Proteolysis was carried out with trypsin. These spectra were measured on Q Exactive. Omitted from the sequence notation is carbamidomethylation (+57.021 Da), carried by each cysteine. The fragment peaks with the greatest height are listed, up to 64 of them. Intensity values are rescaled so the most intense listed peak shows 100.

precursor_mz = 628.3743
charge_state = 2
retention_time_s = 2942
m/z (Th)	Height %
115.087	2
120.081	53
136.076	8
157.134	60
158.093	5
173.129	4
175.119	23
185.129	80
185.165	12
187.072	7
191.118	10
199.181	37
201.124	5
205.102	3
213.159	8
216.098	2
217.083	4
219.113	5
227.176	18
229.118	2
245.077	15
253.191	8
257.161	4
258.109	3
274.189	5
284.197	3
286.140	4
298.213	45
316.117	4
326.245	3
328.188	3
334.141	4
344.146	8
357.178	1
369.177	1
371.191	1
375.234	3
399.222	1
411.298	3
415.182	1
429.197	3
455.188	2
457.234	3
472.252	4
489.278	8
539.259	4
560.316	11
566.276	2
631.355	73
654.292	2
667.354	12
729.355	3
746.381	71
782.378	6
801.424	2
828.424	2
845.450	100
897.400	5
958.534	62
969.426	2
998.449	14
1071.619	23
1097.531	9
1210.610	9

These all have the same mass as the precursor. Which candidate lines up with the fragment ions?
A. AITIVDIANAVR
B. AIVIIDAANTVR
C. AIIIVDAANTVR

It is C, AIIIVDAANTVR. Counting the matched b and y ions gives 4 for A, 10 for B and 13 for C.

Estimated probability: 0.99
Matched peaks: 845.450 y8, 185.129 b2, 631.355 y6, 746.381 y7, 958.534 y9, 157.134 a2, 298.213 b3, 199.181 internal II-CO, 175.119 y1, 1071.619 y10, 227.176 internal II, 185.165 internal IV-CO, 560.316 y5, 213.159 internal IV, 489.278 y4, 187.072 internal DA, 274.189 y2, 201.124 internal TV, 158.093 y1-NH3, 472.252 y4-NH3, 257.161 y2-NH3, 173.129 internal TV-CO, 286.140 internal VDA, 411.298 b4, 375.234 y3, 258.109 internal DAA, 729.355 y7-NH3, 326.245 internal IIV, 328.188 internal IVD, 828.424 y8-NH3, 216.098 internal NT, 357.178 internal VDAA, 399.222 internal IVDA
Probably co-isolated: FADEVIIVTDDGSYGRK, 3+, precursor 628.99. Ions: 219.113 b2, 334.141 b3, 667.354 y6, 782.378 y7, 1097.531 y10, 1210.610 y11